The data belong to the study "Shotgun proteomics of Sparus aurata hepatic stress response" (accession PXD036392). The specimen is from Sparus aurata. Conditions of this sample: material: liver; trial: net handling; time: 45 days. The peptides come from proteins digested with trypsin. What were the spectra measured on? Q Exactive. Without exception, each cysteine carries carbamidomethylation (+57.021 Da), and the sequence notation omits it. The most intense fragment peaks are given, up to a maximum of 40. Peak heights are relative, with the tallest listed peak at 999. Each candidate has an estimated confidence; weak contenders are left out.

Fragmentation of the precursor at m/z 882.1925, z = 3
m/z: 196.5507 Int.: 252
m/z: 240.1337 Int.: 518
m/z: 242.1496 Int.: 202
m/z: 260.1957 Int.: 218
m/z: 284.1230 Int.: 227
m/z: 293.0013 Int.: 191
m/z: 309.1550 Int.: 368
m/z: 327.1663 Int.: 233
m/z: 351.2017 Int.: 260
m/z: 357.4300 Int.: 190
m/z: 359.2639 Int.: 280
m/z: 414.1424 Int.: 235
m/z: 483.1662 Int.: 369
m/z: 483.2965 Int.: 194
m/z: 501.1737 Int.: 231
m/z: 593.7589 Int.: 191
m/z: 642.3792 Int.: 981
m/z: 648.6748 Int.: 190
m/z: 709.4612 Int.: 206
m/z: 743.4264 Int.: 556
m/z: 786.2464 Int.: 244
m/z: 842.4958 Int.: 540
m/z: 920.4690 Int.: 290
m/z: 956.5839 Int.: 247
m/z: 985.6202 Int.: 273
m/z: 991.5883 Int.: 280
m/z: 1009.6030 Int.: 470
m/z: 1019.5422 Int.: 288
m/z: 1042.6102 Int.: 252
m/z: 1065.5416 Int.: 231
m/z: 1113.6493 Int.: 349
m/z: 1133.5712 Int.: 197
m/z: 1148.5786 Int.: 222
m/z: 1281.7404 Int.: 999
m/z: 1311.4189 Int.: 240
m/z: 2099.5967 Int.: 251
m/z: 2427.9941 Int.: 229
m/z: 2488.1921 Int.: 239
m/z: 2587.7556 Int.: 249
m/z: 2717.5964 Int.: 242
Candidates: {"LGALQLLTAGAIAGIPAASLVTPADVIK": "good"}
Mods: none
Elemental formula: C121H210N30O35
Theoretical neutral mass: 2643.5575 Da
Explained intensity: 52%
Bonds covered: 12 of 27
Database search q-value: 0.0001
From protein: Solute carrier family 25 member 12 (SLC25A12, A0A671Z375)
Precursor neutral mass: 2643.556 Da
Order not shown by the fragments: L1-A3, L4-Q5, T8-A11, I12-I15, P16-A17, S19-L20, P23-D25, I27-K28
Ion assignments: 1281.7404 -> y13, 642.3792 -> y6, 743.4264 -> y7, 842.4958 -> y8, 240.1337 -> internal PAA, 1009.6030 -> b11, 1113.6493 -> y11, 991.5883 -> b11-H2O, 359.2639 -> y3, 1042.6102 -> y10, 327.1663 -> internal PAAS, 284.1230 -> internal PAD, 260.1957 -> y2, 709.4612 -> b7, 242.1496 -> b3, 483.2965 -> b5